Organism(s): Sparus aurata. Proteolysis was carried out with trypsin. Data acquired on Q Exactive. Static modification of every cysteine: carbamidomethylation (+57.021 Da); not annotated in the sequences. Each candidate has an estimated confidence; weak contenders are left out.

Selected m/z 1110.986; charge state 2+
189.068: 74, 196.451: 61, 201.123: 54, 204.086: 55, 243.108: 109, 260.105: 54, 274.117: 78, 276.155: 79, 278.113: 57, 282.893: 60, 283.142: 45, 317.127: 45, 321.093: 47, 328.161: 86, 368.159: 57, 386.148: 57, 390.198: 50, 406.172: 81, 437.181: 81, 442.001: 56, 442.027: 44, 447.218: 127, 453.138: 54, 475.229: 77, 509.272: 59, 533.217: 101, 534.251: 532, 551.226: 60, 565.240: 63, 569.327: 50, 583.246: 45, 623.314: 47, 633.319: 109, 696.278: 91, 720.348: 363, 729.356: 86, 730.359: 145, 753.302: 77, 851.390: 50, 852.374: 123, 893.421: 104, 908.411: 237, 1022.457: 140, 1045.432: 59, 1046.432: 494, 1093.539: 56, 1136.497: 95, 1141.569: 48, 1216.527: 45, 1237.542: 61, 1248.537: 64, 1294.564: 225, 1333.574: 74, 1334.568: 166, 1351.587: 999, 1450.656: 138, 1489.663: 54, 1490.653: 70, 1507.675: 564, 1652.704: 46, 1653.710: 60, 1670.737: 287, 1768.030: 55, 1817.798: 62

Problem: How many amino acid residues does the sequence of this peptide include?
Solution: Number of residues: 23.

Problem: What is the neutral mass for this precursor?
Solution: Applying (m/z − 1.00728) × 2 yields 2219.957 Da.

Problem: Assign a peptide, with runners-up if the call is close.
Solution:
1) GMAGSFYGVGGTNNGMSVSGNEK (very strong, 99%)

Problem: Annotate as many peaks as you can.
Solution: 1351.587 -> y14, 1507.675 -> y16, 534.251 -> y5, 720.348 -> y7, 1670.737 -> y17, 908.411 -> y9, 1294.564 -> y13, 1334.568 -> y14-17, 1022.457 -> y10, 1450.656 -> y15, 447.218 -> y4, 852.374 -> b9-18, 633.319 -> y6, 533.217 -> b6-18, 1136.497 -> y11, 696.278 -> b7-18, 276.155 -> y2, 753.302 -> b8-18, 189.068 -> b2, 1333.574 -> y14-18, 1490.653 -> y16-17, 1817.798 -> y18, 1237.542 -> y12, 1653.710 -> y17-17, 551.226 -> b6, 368.159 -> int(FYG), 386.148 -> b5-18, 260.105 -> b3, 1489.663 -> y16-18, 851.390 -> y8, 390.198 -> y3, 317.127 -> b4

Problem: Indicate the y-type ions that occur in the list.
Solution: y2, y3, y4, y5, y6, y7, y8, y9, y10, y11, y12, y13, y14, y15, y16, y17 and y18.

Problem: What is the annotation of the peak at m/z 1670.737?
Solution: The peak at m/z 1670.737 is y17: the last 17 residues (YGVGGTNNGMSVSGNEK), charge 1+.

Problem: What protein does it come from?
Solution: Keratin 97 (LOC115578798, A0A671TRP5), residues 47 to 69.